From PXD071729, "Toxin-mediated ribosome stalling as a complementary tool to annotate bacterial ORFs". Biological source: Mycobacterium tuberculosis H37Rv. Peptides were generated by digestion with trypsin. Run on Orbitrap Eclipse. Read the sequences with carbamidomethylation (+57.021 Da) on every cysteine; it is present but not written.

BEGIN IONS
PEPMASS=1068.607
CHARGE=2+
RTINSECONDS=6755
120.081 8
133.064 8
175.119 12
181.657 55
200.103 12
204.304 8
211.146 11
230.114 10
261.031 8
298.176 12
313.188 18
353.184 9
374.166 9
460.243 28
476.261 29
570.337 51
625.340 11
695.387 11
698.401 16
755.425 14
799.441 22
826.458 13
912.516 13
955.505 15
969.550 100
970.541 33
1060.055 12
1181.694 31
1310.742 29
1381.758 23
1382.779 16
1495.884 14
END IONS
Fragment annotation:
y1	175.12
y5	570.34
y6	698.40
y7	799.44
y8	912.52
y9	969.55
y11	1181.69
y12	1310.74
y13	1381.76
b7	755.43
b8	826.46
b9	955.51
int(TQ)	230.11
Candidate: GLTQIELAELVGLTQPAINR
Reliability: high, 90%
Next best: n/a
Modified residues: none
Theoretical neutral mass: 2135.1950 Da
Intensity explained: 53%
Source protein: Transcriptional regulatory protein (Rv2017, O53463)
Species: Mycobacterium tuberculosis
Measured neutral mass: 2135.199 Da
Order not shown by the fragments: G1-L7, L10-V11, P16-N19